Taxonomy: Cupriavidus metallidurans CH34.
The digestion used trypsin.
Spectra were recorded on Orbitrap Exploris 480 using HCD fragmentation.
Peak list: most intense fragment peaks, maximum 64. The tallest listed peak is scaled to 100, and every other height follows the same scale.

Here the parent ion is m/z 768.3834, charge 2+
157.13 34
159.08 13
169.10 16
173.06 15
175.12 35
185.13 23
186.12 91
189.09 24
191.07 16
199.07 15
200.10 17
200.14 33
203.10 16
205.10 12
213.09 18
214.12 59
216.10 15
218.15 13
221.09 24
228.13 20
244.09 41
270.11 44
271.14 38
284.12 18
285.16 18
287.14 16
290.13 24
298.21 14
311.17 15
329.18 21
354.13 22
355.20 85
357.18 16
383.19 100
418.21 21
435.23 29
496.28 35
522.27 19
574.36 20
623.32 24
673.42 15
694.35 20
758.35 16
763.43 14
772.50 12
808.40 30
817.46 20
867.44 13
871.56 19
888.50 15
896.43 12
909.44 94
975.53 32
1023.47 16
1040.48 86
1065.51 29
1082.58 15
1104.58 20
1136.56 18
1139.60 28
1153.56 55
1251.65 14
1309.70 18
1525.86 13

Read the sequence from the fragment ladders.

Precursor at m/z 768.3834 and 2+, hence neutral mass 1534.752 Da.

y series, C-terminal end first, starting from the mass of water plus a proton (19.018):
y1 175.12: +156.10 = R
y3 435.23: +260.11 = perhaps L/I + M(+15.99), or P + Y (order unknown)
y4 522.27: +87.04 = S
y5 623.32: +101.05 = T
y6 694.35: +71.03 = A
y7 808.40: +114.05 = N
y8 909.44: +101.04 = T
y9 1040.48: +131.04 = M
y10 1153.56: +113.08 = L/I
Between the last y ion and the whole peptide (MH+): 382.20 = residues left unassigned

b series, reading in from the N-terminus, initial value a proton (1.007):
b 199.07: +198.06 = residues left unassigned
b 270.11: +71.04 = A
b 383.19: +113.08 = L/I
b 496.28: +113.09 = L/I

Putting the steps together: [198.06 Da]ALLMTNATS[260.11 Da]R. This is not a full sequence. Any L could be I.

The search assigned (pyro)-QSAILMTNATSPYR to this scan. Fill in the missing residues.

Gap 198.06 -> (pyro)-QS (198.064)
Gap 260.11 -> PY (260.116)
Total: 1534.745 Da calculated, 1534.752 Da from the precursor.

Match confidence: 99%
Identified fragments:
mz,ion
383.19,b4
909.44,y8
1040.48,y9
355.20,a4
1153.56,y10
270.11,b3
496.28,b5
175.12,y1
808.40,y7
435.23,y3
623.32,y5
418.21,y3-NH3
694.35,y6
522.27,y4
357.18,ATSP internal
199.07,b2
298.21,AIL internal